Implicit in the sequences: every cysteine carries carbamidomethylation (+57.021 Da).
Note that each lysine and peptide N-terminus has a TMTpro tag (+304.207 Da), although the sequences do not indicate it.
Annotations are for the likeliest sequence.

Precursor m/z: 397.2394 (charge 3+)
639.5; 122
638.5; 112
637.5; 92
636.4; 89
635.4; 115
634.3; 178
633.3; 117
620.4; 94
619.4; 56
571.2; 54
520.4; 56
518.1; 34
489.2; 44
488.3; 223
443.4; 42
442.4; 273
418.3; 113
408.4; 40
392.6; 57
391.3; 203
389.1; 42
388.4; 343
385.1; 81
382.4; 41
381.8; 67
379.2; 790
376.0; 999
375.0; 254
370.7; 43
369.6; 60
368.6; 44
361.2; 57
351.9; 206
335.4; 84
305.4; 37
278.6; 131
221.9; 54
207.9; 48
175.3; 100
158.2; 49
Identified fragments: 175.3 y1; 488.3 y4; 375.0 y6^2+; 442.4 b1; 221.9 b1^2+; 278.6 b2^2+; 351.9 b3^2+; 408.4 b4^2+; 158.2 y1-NH3; 391.3 precursor-H2O^3+; 443.4 b1 M+1; 489.2 y4 M+1
Matches:
1. HLM[+15.9949]LLSR 99%
Modified residues: oxidation on M3 | Formula: C46[13C]7H93N13[15N]2O13S | Calculated monoisotopic mass: 1188.6974 Da | Mass error: -0.8 ppm | Explained intensity: 29% | Source protein: Replication factor C subunit 1 (RFC1, P35251) | Position in protein: 904-910 | Neutral mass: 1188.696 Da

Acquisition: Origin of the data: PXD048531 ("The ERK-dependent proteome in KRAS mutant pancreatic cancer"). Sample species: Homo sapiens. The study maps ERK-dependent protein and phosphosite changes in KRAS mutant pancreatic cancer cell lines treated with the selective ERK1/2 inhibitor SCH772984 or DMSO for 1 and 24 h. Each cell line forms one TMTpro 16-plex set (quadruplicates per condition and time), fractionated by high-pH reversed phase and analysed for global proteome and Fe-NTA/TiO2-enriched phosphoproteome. Sample conditions: material: cultured cells; health: pancreatic ductal adenocarcinoma (KRAS mutant); extract: total peptides (global proteome); multiplexed conditions: SCH772984 1 uM vs vehicle (DMSO), 1 h and 24 h; fraction: 16. Enzyme used for proteolysis: trypsin. The peptide ions were fragmented by CID; the mass spectrometer was Orbitrap Fusion Lumos. Low-resolution MS/MS; allow 0.5 m/z on fragment masses.